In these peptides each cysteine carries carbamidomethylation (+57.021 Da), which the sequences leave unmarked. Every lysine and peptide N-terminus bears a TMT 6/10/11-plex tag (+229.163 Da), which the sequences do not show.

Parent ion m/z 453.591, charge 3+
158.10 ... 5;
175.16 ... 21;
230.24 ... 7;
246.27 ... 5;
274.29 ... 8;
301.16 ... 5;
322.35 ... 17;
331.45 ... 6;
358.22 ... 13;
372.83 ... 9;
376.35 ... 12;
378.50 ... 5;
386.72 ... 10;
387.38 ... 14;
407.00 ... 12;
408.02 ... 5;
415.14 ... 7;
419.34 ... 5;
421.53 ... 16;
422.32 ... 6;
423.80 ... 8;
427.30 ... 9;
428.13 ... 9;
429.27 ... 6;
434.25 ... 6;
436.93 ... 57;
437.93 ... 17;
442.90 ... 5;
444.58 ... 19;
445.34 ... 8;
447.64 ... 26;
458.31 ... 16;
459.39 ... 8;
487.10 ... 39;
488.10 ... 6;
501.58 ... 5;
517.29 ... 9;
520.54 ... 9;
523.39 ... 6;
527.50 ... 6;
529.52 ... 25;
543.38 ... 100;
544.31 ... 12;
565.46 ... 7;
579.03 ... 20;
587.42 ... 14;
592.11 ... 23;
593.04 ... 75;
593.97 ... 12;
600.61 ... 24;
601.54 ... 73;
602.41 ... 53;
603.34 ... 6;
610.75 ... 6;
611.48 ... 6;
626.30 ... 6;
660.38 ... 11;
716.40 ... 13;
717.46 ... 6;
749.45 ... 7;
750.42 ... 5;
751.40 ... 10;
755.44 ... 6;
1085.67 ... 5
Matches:
1. QEREEALVR, 0.99
Modified residues: only the fixed ones
Intensity explained: 46%
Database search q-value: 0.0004
Protein: Leucine-rich melanocyte differentiation-associated protein (LRMDA, Q9H2I8)
Precursor neutral mass: 1357.751 Da
Residues whose order the peaks leave open: none
Interpreted peaks:
158.10 ... 5 = y1-17;
175.16 ... 21 = y1;
230.24 ... 7 = n/a;
246.27 ... 5 = n/a;
274.29 ... 8 = y2;
301.16 ... 5 = n/a;
322.35 ... 17 = b3(2+);
331.45 ... 6 = n/a;
358.22 ... 13 = b1;
372.83 ... 9 = n/a;
376.35 ... 12 = n/a;
378.50 ... 5 = n/a;
386.72 ... 10 = b4(2+);
387.38 ... 14 = y3;
407.00 ... 12 = n/a;
408.02 ... 5 = n/a;
415.14 ... 7 = n/a;
419.34 ... 5 = n/a;
421.53 ... 16 = n/a;
422.32 ... 6 = n/a;
423.80 ... 8 = n/a;
427.30 ... 9 = n/a;
428.13 ... 9 = n/a;
429.27 ... 6 = n/a;
434.25 ... 6 = n/a;
436.93 ... 57 = y7(2+);
437.93 ... 17 = n/a;
442.90 ... 5 = n/a;
444.58 ... 19 = n/a;
445.34 ... 8 = n/a;
447.64 ... 26 = p-18(3+);
458.31 ... 16 = y4;
459.39 ... 8 = n/a;
487.10 ... 39 = b6(2+);
488.10 ... 6 = n/a;
501.58 ... 5 = y8(2+);
517.29 ... 9 = n/a;
520.54 ... 9 = n/a;
523.39 ... 6 = n/a;
527.50 ... 6 = n/a;
529.52 ... 25 = n/a;
543.38 ... 100 = b7(2+);
544.31 ... 12 = n/a;
565.46 ... 7 = n/a;
579.03 ... 20 = n/a;
587.42 ... 14 = y5;
592.11 ... 23 = n/a;
593.04 ... 75 = b8(2+);
593.97 ... 12 = n/a;
600.61 ... 24 = n/a;
601.54 ... 73 = n/a;
602.41 ... 53 = n/a;
603.34 ... 6 = n/a;
610.75 ... 6 = n/a;
611.48 ... 6 = n/a;
626.30 ... 6 = b3-17;
660.38 ... 11 = n/a;
716.40 ... 13 = y6;
717.46 ... 6 = y6 iso1;
749.45 ... 7 = n/a;
750.42 ... 5 = n/a;
751.40 ... 10 = n/a;
755.44 ... 6 = b4-17;
1085.67 ... 5 = b7

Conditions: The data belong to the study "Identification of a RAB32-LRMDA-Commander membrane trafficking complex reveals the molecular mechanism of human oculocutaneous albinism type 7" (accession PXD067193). In terms of species, the sample is from Homo sapiens. Conditions of this sample: material: GFP-trap pulldown from cultured cells; treatment: GFP-trap pull-down; method: TMT 10plex, high-pH fractionated, SPS-MS3, Proteome Discoverer result file. Proteins were subjected to digestion with trypsin. Fragmentation type: CID. Expect fragment mass errors of up to 0.5 m/z.